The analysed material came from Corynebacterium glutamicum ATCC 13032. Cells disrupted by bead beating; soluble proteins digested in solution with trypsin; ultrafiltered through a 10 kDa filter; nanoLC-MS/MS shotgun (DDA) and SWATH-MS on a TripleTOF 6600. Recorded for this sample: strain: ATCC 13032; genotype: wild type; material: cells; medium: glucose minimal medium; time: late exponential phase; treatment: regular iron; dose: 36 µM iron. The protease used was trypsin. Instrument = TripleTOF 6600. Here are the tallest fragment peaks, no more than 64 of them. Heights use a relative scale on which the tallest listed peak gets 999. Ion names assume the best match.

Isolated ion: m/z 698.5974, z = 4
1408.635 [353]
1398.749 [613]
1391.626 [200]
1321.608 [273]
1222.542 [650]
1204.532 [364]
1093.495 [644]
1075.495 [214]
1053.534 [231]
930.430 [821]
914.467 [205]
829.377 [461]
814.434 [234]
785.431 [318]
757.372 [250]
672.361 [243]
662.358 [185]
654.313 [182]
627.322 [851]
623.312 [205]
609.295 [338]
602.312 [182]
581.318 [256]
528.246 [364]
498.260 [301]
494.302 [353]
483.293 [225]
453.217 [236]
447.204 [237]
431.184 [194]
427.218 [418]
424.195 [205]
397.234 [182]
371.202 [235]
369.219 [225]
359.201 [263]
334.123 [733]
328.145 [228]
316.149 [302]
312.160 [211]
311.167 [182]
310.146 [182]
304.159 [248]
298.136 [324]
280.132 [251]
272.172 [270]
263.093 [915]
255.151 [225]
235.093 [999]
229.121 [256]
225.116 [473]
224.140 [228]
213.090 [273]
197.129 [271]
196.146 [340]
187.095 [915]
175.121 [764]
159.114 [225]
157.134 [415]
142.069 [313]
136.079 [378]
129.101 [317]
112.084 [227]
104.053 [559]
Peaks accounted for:
| m/z | ion |
|---|---|
| 175.121 | y1 +R |
| 272.172 | y2 +P |
| 359.201 | y3 +S |
| 785.431 | y7 |
| 914.467 | y8 +E |
| 1398.749 | y12 |
| 1053.534 | y9-NH3 |
| 224.140 | b2-H2O |
| 104.053 | M immonium |
| 136.079 | Y immonium |
Leading candidate: QLKYSSPDMDLDSLQRELANQSPR (90%)
PTMs: none
Chemical formula: C117H191N35O42S
Precursor mass error: -0.1 ppm
From protein: DUF3073 domain-containing protein (Cgl2582, Q8NMJ1)
Residues: 16-39